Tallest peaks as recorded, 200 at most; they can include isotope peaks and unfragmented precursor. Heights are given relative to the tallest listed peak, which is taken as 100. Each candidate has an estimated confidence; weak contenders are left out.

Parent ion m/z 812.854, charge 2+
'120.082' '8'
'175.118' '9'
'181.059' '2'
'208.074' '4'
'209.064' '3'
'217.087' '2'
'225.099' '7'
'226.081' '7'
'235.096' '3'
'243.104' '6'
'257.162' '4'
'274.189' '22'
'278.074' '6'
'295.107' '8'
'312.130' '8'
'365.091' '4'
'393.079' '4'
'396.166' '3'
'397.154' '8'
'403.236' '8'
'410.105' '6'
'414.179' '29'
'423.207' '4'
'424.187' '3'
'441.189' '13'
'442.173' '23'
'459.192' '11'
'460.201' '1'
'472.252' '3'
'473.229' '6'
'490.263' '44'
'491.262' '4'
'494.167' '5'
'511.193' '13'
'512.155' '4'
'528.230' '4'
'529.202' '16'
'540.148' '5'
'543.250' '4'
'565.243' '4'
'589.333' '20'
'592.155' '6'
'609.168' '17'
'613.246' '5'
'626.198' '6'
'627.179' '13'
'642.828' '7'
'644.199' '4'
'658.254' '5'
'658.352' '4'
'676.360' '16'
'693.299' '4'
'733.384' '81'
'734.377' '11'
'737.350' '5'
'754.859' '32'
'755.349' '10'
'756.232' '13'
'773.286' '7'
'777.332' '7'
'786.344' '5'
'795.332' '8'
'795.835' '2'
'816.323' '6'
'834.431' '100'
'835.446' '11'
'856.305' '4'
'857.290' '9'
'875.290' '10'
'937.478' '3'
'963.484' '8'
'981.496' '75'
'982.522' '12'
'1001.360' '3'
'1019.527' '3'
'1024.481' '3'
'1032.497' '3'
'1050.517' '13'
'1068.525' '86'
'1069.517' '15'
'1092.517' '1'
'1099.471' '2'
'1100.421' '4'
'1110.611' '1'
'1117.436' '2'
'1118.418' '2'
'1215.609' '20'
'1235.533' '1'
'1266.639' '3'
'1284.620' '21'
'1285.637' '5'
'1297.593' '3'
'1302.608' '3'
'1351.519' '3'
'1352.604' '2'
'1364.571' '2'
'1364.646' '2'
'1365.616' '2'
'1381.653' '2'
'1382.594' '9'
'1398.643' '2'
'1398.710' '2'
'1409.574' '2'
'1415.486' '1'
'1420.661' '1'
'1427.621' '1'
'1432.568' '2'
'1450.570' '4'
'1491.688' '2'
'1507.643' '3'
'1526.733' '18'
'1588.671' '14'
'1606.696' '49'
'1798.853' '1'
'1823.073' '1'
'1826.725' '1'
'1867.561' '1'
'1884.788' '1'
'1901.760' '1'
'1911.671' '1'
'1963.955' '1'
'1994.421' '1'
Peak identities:
175.118	y1 +R
274.189	y2 +V
403.236	y3 +E
490.263	y4 +S
589.333	y5 +V
676.360	y6 +S
733.384	y7 +G
834.431	y8 +T
981.496	y9 +F
1068.525	y10 +S
1215.609	y11 +F
1382.594	y12 +S(ph)
243.104	b2 +QN
410.105	b3 +S(ph)
644.199	b5 +FS
1351.519	b12
1450.570	b13 +V
257.162	y2-NH3
472.252	y4-H2O
473.229	y4-NH3
658.352	y6-H2O
963.484	y9-H2O
1050.517	y10-H2O
1284.620	y12-H3PO4
1364.571	y12-H2O
1398.643	y13-H3PO4
225.099	b2-H2O
226.081	b2-NH3
312.130	b3-H3PO4
393.079	b3-NH3
459.192	b4-H3PO4
540.148	b4-NH3
626.198	b5-H2O
627.179	b5-NH3
693.299	b6-H3PO4
875.290	b7-NH3
1117.436	b10-H2O
1118.418	b10-NH3
1352.604	b13-H3PO4
1432.568	b13-H2O
120.082	immonium F
491.262	y4 isotope
Plausible peptides:
- QNS(ph)FSFTGSVSEVR (prob. 0.99)
PTMs: phosphorylation on S3
Formula: C66H102N19O27P
Bond coverage: 12 of 13
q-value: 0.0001
Measured neutral mass: 1623.693 Da

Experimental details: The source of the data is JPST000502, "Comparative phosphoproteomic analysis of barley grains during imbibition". Recorded for this sample: organism: Hordeum vulgare; strain: Golden Promise; material: embryo; extract: phosphopeptide enrichment (HAMMOC, titania). The proteins underwent trypsin digestion. Measurements were performed with TripleTOF 5600 as the instrument.